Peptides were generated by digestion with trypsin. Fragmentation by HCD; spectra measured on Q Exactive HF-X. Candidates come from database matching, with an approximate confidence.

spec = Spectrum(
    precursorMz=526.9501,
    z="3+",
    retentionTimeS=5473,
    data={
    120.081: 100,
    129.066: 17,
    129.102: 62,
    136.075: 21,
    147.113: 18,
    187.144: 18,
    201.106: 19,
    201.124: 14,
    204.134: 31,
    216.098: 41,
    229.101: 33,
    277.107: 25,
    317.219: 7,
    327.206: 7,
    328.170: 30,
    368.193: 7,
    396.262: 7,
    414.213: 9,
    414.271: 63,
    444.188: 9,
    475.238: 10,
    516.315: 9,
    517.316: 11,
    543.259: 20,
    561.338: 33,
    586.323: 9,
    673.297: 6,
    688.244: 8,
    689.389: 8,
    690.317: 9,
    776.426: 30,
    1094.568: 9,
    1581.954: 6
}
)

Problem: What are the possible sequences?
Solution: {"TNPMVFLSQFPLGK": "99%"}

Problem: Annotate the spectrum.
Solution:
immonium F	120.081
y_4	414.271
y_1-18	129.102
b_2	216.098
y_5	561.338
internal-PM	229.101
y_2	204.134
y_7	776.426
internal-PMV	328.170
b_5	543.259
internal-PM-28	201.106
y_1	147.113
internal-LS	201.124
internal-PMVF	475.238
b_4	444.188
y_4-18	396.262
y_3	317.219
b_6-17	673.297

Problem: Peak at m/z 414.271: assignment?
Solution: For m/z 414.271, the assignment is y_4: the last 4 residues (PLGK), charge 1+.

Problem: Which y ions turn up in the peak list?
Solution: y1, y2, y3, y4, y5 and y7.

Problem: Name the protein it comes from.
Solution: HAUS augmin-like complex subunit 3 (Haus3, Q8QZX2), residues 189 to 202.

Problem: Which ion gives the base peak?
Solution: The peak at m/z 120.081 belongs to immonium F, i.e. the immonium ion of phenylalanine.